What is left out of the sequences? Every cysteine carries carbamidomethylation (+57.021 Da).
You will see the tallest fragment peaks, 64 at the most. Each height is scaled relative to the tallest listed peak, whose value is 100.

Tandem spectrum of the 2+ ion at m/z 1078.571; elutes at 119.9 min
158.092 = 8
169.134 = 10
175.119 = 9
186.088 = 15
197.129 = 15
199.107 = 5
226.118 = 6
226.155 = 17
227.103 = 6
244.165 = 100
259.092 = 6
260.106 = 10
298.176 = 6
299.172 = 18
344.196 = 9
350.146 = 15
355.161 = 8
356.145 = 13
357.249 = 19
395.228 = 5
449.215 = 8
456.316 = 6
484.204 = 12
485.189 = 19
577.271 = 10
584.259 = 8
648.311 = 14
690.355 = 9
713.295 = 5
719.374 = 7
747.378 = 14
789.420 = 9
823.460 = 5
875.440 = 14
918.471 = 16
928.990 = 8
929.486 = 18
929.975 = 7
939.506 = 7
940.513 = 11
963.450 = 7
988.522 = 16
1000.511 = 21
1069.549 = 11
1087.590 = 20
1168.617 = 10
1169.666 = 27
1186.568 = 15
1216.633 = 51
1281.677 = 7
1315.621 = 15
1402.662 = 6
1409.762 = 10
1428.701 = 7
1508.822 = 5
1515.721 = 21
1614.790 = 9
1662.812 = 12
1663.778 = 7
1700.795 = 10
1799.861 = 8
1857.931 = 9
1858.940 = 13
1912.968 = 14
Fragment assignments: 244.165 y2+ | 357.249 y3+ | 456.316 y4+ | 1069.549 y9+ | 1168.617 y10+ | 1409.762 y12+ | 1508.822 y13+ | 929.486 y16++ | 186.088 b2+ | 299.172 b3+ | 648.311 b6+ | 747.378 b7+ | 875.440 b8+ | 988.522 b9+ | 1087.590 b10+ | 1216.633 b11+ | 1700.795 b15+ | 1799.861 b16+ | 1912.968 b17+ | 226.155 y2-H2O+ | 158.092 a2+ | 199.107 internal EP-CO | 227.103 internal EP | 259.092 internal Q[+0.9840]E | 350.146 internal PDH | 356.145 internal EPQ[+0.9840] | 449.215 internal PDHV | 485.189 internal EPQ[+0.9840]E | 577.271 internal PDHVQ | 584.259 internal PQ[+0.9840]EEV | 690.355 internal PDHVQI
Call: NALPDHVQIVEPQ[+0.9840]EEVLPK [95%]
Formula: C96H154N24O32; Theoretical neutral mass: 2155.1161 Da; Matched intensity: 60%; Bond coverage: 11 of 18; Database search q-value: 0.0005

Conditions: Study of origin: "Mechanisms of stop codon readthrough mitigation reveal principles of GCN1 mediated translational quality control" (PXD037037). Organisms in this study: Caenorhabditis elegans and Homo sapiens. Digestion enzyme: trypsin. Mass spectrometer: Q Exactive HF. Fragmentation method: HCD.